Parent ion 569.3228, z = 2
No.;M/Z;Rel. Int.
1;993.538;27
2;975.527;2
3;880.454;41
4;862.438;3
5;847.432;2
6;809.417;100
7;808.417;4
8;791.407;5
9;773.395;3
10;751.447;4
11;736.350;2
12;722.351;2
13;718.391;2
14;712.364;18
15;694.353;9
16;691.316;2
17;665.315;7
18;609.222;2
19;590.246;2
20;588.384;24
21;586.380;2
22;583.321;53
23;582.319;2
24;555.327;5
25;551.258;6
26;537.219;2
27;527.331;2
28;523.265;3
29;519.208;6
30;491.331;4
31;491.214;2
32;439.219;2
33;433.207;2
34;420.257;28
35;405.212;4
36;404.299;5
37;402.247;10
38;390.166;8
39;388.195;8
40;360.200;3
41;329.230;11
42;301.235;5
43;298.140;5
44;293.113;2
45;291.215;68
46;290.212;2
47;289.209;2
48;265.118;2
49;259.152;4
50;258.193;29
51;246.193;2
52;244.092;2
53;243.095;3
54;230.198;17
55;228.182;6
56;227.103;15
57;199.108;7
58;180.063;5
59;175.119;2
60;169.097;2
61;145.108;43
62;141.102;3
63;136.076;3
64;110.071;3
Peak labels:
  809.417 y5+
  291.215 y1+
  583.321 y3+
  145.108 intact tag
  880.454 y6+
  258.193 b1+
  420.257 y2+
  712.364 y4+
  230.198 a1+
  227.103 internal-PE
  329.230 b2+
  402.247 y2-H2O+
  694.353 y4-H2O+
  390.166 internal-PEY
  199.108 internal-PE-CO
  519.208 internal-PEYE
  555.327 b4+
  298.140 internal-APE
  791.407 y5-H2O+
  301.235 a2+
  405.212 y5++
  862.438 y6-H2O+
  141.102 internal-AP-CO
  136.076 Y immonium
  847.432 b6+
  293.113 internal-EY
  169.097 internal-AP
  718.391 b5+
  265.118 internal-EY-CO
  527.331 a4+
Candidate: (itraq4)-LAPEYEK(itraq4)
Confidence: 99%
Chemical formula: C47[13C]6H84N10[15N]2O15 | Precursor mass error: -0.9 ppm | Matched intensity: 77% | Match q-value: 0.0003 | From protein: Protein disulfide-isomerase A4 (Pdia4, P08003) | Location: 205-211 | Observed mass: 1136.631 Da

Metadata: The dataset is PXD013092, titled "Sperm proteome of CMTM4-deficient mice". The origin of the sample is Mus musculus. Experimental condition: material: sperm; itraq mix: Cmtm4 knockout and wild type. Proteolytic enzyme: trypsin. Measured on Q Exactive.